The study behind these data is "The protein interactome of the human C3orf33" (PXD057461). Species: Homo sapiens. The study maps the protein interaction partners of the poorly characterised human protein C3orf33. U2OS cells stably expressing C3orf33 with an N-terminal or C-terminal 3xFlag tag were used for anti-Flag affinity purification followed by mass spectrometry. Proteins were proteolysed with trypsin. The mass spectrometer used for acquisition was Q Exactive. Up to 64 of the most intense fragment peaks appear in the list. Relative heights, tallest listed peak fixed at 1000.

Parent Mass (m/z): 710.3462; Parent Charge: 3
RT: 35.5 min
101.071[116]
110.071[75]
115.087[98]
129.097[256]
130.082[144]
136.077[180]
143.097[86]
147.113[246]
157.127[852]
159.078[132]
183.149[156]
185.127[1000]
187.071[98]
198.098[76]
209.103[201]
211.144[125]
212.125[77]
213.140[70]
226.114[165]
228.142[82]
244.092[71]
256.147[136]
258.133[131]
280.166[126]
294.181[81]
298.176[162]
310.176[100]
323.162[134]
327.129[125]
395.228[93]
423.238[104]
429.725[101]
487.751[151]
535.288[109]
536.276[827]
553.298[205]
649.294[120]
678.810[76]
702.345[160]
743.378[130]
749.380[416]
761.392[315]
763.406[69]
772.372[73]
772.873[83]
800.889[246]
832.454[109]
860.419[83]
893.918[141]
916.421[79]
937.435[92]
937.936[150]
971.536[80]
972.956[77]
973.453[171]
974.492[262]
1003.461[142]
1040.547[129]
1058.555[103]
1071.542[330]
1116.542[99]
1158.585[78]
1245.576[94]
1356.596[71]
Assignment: LAASGEGGLQELSGH(cam)FENQK - 60% / LAASGEGGLQELSGHFE(cam)NQK - 10%
Same sequence; the site is what is uncertain.
Neutral mass: 2128.017 Da
Peak labels for the leading candidate: y1+ (147.113) | y7+ (916.421) | y8+ (1003.461) | y9+ (1116.542) | y10+ (1245.576) | y13++ (772.372) | y14++ (800.889) | y16++ (893.918) | y17++ (937.435) | y18++ (972.956) | b2+ (185.127) | y11-NH3+ (1356.596) | y11-NH3++ (678.810) | int(GEG) (244.092) | Imm-Q (101.071) | Imm-H (110.071) | y13++ iso1 (772.873) | y17++ iso1 (937.936) | y18++ iso1 (973.453)